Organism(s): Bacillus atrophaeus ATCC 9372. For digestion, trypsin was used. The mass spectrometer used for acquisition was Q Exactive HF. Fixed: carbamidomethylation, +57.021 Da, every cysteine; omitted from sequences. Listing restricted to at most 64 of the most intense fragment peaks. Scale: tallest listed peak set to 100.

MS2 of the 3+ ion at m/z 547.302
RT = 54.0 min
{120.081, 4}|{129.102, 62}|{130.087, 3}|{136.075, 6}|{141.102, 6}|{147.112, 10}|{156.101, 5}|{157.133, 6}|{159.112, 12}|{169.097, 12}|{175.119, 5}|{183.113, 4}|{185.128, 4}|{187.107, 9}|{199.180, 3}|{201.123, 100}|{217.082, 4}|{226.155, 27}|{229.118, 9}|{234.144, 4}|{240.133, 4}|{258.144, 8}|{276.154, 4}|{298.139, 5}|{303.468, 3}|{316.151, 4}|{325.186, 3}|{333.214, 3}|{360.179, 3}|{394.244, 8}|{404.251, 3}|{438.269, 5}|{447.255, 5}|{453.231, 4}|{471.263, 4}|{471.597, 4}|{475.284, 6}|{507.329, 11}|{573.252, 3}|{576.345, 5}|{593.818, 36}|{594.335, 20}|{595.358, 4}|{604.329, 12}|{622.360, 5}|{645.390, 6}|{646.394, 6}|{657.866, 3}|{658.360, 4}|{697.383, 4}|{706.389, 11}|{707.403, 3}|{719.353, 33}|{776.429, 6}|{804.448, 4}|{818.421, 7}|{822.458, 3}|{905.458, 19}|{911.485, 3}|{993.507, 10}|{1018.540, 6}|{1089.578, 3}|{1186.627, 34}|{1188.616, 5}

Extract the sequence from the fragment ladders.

With a charge of 3+, the precursor at m/z 547.302 amounts to 1638.884 Da as a neutral molecule.

y series, reading in from the C-terminus, initial value water plus a proton (19.018):
y1 147.112: +128.094 = K
y2 276.154: +129.042 = E
y3 404.251: +128.097 = K
y4 475.284: +71.033 = A
y5 604.329: +129.045 = E
y6 719.353: +115.024 = D
y7 818.421: +99.068 = V
y8 905.458: +87.037 = S
y9 1018.540: +113.082 = L/I
y10 1089.578: +71.038 = A
y11 1186.627: +97.049 = P
From the last y ion to the intact peptide (MH+): 453.26 = a gap (residues unknown)

b ions, from the N-terminus, starting at a proton (1.007):
b2 229.118: +228.111 = a gap that could be D + L/I, or E + V, or M + P
b ion 622.360: +393.242 = a gap (residues unknown)
b ion 822.458: +200.098 = a gap that could be A + E, or L/I + S, or T + V

From b 229.118, y 1186.627 and the neutral mass: 225.15 = a gap that could be K + P

That gives [gap 228.111][gap 225.15]PALSVDEAKEK; these steps do not settle the rest. Each L may be isoleucine.

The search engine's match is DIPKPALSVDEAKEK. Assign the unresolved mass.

The gap of 228.111 is DI, calculated 228.111.
The gap of 225.15 is PK, calculated 225.148.
Whole peptide: calculated 1638.883 Da, measured 1638.884.

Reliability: 0.99
Fragment matches: y1-H2O (129.102); y1-NH3 (130.087); PA-CO internal (141.102); y1 (147.112); AL-CO internal (157.133); SV-CO internal (159.112); PA internal (169.097); AL internal (185.128); SV internal (187.107); a2 (201.123); PK internal (226.155); b2 (229.118); y2-H2O (258.144); y2 (276.154); y6++ (360.179); PKPA internal (394.244); y3 (404.251); y8++ (453.231); y13+++ (471.263); y13+++ 13C (471.597); y4 (475.284); PKPAL internal (507.329); y11++ (593.818); y5 (604.329); b6 (622.360); y12++ (657.866); y13-H2O++ (697.383); y13++ (706.389); y6 (719.353); b8-H2O (804.448); y7 (818.421); b8 (822.458); y8 (905.458); y9 (1018.540); y10 (1089.578); y11 (1186.627)